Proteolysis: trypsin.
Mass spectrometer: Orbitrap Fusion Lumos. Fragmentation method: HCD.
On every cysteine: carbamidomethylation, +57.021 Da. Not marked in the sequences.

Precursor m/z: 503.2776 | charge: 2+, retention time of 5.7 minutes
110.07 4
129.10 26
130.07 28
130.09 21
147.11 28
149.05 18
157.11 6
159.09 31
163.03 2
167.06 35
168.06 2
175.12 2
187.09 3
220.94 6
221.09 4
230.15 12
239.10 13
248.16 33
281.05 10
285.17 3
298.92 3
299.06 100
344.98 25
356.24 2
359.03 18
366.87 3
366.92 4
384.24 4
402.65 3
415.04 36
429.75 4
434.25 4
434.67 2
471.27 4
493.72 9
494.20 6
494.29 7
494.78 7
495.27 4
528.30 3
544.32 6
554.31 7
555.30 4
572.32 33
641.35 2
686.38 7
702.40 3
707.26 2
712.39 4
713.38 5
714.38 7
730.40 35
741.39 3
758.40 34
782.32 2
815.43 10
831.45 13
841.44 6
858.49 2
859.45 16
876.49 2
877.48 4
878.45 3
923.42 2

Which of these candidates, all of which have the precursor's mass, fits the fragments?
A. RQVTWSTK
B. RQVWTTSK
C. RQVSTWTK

C, RQVSTWTK.

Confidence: 99%
Peaks accounted for:
mz,ion
129.10,y1-H2O
130.09,y1-NH3
147.11,y1
159.09,Imm-W
230.15,y2-H2O
248.16,y2
285.17,b2
356.24,a3
384.24,b3
434.25,y3
471.27,b4
544.32,a5
554.31,b5-H2O
572.32,b5
730.40,a6
758.40,b6
831.45,a7
841.44,b7-H2O
859.45,b7